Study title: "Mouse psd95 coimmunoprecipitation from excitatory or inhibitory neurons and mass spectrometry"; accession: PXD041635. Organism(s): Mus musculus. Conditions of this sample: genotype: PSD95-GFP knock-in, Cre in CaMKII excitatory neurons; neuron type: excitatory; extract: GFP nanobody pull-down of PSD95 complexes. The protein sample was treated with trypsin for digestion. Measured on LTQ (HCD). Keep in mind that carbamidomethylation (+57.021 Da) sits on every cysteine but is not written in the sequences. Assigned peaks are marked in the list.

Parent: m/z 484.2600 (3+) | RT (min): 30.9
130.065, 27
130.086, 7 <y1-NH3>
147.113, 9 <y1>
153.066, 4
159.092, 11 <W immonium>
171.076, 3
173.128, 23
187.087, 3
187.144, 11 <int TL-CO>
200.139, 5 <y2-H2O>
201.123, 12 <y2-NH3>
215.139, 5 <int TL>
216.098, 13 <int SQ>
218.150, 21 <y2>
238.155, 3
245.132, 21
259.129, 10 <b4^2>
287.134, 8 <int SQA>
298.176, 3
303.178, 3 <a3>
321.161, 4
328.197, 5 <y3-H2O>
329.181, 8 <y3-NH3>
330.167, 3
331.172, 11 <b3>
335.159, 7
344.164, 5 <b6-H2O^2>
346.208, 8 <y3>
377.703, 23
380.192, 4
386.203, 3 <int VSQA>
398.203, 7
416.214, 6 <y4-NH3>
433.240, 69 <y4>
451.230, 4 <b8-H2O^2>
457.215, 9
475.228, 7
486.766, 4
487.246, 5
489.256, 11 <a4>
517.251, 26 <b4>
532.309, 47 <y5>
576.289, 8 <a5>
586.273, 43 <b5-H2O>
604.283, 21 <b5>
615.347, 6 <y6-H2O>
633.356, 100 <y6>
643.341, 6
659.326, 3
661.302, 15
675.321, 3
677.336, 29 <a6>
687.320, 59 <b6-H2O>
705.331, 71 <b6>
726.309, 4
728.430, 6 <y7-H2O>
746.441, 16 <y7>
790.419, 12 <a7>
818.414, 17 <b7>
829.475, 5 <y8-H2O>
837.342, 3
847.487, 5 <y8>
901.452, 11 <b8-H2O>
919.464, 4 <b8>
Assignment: RSSWSTLTVSQAK
Reliability: 99%
Mods: none | Calculated monoisotopic mass: 1449.7576 Da | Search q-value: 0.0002 | Precursor neutral mass: 1449.758 Da | Order not shown by the fragments: R1-S3